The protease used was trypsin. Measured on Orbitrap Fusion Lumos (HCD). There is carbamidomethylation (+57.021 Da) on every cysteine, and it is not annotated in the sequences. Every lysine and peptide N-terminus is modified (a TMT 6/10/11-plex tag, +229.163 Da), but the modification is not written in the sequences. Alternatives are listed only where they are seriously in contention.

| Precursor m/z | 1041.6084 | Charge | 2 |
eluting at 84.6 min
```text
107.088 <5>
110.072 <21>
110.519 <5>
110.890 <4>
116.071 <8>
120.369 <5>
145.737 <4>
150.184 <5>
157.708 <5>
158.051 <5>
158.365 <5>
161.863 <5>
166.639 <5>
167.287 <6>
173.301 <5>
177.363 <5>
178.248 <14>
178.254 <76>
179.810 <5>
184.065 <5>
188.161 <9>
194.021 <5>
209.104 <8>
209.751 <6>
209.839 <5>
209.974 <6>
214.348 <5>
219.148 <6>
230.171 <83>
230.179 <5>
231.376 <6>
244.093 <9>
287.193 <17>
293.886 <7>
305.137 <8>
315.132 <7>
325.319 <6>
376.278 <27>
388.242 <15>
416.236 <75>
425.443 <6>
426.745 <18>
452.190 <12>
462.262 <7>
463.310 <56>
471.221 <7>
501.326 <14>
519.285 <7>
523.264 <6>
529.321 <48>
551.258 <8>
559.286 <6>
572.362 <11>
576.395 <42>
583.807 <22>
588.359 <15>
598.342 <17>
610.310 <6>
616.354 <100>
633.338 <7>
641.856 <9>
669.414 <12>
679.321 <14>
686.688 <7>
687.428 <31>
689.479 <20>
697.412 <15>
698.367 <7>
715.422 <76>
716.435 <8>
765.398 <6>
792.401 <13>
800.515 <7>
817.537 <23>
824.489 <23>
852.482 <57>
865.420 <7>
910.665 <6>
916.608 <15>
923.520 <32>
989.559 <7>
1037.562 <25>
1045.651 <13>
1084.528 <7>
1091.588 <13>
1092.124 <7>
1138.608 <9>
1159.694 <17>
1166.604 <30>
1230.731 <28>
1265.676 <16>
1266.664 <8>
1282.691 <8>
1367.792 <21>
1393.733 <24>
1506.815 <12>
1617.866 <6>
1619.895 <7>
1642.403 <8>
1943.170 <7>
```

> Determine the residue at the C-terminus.
K = lysine.

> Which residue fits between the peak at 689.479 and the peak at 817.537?
The distance between the peaks is 128.058, which fits the residue mass of glutamine (Q), 128.059.

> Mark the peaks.
  110.072 H immonium
  209.104 int(HA)
  230.171 intact tag
  244.093 int(NE)
  287.193 b1
  315.132 int(ANE)
  376.278 y1
  388.242 a2
  416.236 b2
  452.190 int(HANE)
  462.262 b7++
  463.310 y2
  471.221 int(NEVQ)
  501.326 a3
  519.285 b8++
  529.321 b3
  576.395 y3
  583.807 b9++
  588.359 a4
  598.342 b4-H2O
  616.354 b4
  633.338 b10++
  687.428 a5
  689.479 y4
  697.412 b5-H2O
  715.422 b5
  800.515 y5-NH3
  817.537 y5
  824.489 a6
  852.482 b6
  916.608 y6
  923.520 b7
  1037.562 b8
  1045.651 y7
  1138.608 a9
  1159.694 y8
  1166.604 b9
  1230.731 y9
  1265.676 b10
  1367.792 y10
  1393.733 b11
  1506.815 b12
  1619.895 b13

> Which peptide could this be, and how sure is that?
#1 GEISVHANEVQILSK (0.99)

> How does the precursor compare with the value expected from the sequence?
The error is +6.5 ppm, given a calculated m/z of 1041.6016.

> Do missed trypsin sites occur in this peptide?
Zero missed sites.

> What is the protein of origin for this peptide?
Lysine--tRNA ligase (lysS, B8FZE8), residues 116 to 130.

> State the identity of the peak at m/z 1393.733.
The signal at m/z 1393.733 corresponds to b11, namely the first 11 residues (GEISVHANEVQ), charge 1+.